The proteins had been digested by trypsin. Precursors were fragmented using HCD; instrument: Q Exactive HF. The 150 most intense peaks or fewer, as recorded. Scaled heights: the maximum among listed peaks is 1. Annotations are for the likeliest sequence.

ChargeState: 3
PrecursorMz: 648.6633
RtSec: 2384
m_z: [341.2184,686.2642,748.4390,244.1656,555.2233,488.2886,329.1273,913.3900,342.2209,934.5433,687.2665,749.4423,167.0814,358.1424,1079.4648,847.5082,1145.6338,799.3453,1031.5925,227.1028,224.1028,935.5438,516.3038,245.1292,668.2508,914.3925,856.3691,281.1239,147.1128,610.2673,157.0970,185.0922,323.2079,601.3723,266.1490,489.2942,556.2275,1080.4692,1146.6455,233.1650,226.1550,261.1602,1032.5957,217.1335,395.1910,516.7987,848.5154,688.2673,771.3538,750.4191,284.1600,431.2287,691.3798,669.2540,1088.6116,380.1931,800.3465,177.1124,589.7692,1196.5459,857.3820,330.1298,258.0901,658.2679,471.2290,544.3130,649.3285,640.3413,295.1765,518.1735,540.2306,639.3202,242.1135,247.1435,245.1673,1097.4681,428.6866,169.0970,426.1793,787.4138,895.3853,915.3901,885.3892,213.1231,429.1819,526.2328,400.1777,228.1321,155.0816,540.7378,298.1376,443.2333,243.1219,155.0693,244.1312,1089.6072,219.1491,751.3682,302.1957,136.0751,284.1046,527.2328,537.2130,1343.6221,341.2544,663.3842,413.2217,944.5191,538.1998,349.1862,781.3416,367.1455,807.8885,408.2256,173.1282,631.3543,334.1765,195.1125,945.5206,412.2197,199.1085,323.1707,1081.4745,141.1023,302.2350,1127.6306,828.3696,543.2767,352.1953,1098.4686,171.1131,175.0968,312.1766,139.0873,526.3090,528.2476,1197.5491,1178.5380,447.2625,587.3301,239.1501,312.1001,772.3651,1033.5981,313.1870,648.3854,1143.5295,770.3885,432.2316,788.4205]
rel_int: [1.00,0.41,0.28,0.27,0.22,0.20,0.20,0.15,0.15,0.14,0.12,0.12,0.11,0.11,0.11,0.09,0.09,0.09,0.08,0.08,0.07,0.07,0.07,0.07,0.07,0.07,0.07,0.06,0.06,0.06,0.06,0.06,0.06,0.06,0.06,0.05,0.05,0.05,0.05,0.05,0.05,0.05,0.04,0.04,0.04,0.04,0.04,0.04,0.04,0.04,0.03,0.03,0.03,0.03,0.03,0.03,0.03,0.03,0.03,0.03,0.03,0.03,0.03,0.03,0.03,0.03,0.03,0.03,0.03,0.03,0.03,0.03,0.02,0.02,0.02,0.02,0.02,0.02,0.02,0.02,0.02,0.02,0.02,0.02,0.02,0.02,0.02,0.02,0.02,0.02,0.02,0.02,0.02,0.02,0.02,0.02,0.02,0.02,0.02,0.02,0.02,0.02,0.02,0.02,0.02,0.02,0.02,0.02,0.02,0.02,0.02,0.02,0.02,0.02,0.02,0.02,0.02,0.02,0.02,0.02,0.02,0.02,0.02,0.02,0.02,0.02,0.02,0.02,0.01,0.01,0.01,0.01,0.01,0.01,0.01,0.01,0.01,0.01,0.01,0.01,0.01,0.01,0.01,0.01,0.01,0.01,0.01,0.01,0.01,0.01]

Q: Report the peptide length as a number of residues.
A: Residue count: 18.

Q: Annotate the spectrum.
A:
y1 +K: 147.1128
y2 +P: 244.1656
y3 +P: 341.2184
y3++: 171.1131
y4 +F: 488.2886
y5 +I: 601.3723
y6 +F: 748.4390
y7 +V: 847.5082
y8 +S: 934.5433
y9 +P: 1031.5925
y9++: 516.3038
y10 +G: 1088.6116
y11 +G: 1145.6338
b2 +C[Carbamidomethyl]P: 258.0901
b3 +A: 329.1273
b4 +P: 426.1793
b5 +E: 555.2233
b6 +M: 686.2642
b7 +L: 799.3453
b8 +G: 856.3691
b9 +G: 913.3900
b11 +PS: 1097.4681
b12 +V: 1196.5459
b13 +F: 1343.6221
y2-H2O: 226.1550
y3-H2O: 323.2079
y11-H2O: 1127.6306
b5-H2O: 537.2130
b6-H2O: 668.2508
b7-H2O: 781.3416
b9-H2O: 895.3853
b11-H2O: 1079.4648
b12-H2O: 1178.5380
a6: 658.2679
a7: 771.3538
a8: 828.3696
internal PA-CO: 141.1023
internal GP: 155.0816
internal PS-CO: 157.0970
internal PS-H2O: 167.0814
internal PA: 169.0970
internal PS: 185.0922
internal PP: 195.1125
internal PE-CO: 199.1085
internal FP-CO: 217.1335
internal VF-CO: 219.1491
internal GPS-H2O: 224.1028
internal PE: 227.1028
internal LGG: 228.1321
internal FI-CO: 233.1650
internal GPS: 242.1135
internal FP: 245.1292
internal VF: 247.1435
internal FI: 261.1602
internal PAP: 266.1490
internal PSV: 284.1600
internal APE: 298.1376
internal SVF: 334.1765
internal PEM: 358.1424
internal PAPE: 395.1910
internal FIF: 408.2256
internal APEM: 429.1819
internal PSVF: 431.2287
internal SVFI: 447.2625
internal PEML: 471.2290
internal PAPEM: 526.2328
internal PEMLG: 528.2476
internal PSVFI: 544.3130
internal PAPEML: 639.3202
internal PSVFIF: 691.3798
y2 13C: 245.1673
b3 13C: 330.1298
y3 13C: 342.2209
internal PSVF 13C: 432.2316
y4 13C: 489.2942
b5 13C: 556.2275
b6-H2O 13C: 669.2540
b6 13C: 687.2665
b6 13C2: 688.2673
y6 13C: 749.4423
b7 13C: 800.3465
y7 13C: 848.5154
b9 13C: 914.3925
b9 13C2: 915.3901
y8 13C: 935.5438
y9 13C: 1032.5957
y9 13C2: 1033.5981
b11-H2O 13C: 1080.4692
b11-H2O 13C2: 1081.4745
y10 13C: 1089.6072
b11 13C: 1098.4686
y11 13C: 1146.6455
b12 13C: 1197.5491

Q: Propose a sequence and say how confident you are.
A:
1) C[Carbamidomethyl]PAPEMLGGPSVFIFPPK	high, 95%

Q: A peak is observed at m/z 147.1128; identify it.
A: The signal at m/z 147.1128 corresponds to y1, namely the last residue (K), charge 1+.